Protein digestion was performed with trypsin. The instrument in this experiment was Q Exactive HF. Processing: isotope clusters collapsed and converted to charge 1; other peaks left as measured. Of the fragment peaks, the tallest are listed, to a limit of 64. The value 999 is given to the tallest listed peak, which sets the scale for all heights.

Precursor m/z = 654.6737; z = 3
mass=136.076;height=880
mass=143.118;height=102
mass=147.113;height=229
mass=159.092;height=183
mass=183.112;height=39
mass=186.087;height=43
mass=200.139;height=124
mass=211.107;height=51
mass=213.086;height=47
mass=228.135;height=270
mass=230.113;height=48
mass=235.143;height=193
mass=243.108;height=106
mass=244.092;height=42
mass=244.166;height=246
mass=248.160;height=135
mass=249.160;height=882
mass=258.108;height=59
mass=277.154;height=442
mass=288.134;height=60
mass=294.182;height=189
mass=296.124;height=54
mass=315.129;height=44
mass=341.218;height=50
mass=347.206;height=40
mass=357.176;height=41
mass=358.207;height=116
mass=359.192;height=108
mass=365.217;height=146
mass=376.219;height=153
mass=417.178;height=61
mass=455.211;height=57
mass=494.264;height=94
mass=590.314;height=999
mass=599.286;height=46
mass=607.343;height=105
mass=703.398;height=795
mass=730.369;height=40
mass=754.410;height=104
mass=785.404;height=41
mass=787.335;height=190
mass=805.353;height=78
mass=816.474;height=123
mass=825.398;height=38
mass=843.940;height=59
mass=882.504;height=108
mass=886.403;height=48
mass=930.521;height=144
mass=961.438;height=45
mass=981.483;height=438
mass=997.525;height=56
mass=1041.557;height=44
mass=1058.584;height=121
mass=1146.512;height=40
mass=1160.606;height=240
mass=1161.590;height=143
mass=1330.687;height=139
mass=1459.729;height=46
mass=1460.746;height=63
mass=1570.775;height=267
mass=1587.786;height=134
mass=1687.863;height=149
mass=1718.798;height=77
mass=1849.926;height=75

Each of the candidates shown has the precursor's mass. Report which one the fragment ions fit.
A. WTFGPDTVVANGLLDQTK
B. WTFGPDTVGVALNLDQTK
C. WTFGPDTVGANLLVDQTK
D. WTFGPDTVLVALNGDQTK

C fits best. The b and y ions that match come to 6 for A, 7 for B, 12 for C and 6 for D.

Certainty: 0.90
Annotation:
y1	147.113
y2	248.160
y3	376.219
y5	590.314
y6	703.398
y7	816.474
y8	930.521
y10	1058.584
b2	288.134
b7	805.353
b9	961.438
b11	1146.512
y3-H2O	358.207
y3-NH3	359.192
y10-NH3	1041.557
b7-H2O	787.335
b8-H2O	886.403
int. VGA	228.135
int. GAN	243.108
int. NLL	341.218
int. FGPD	417.178
W immonium	159.092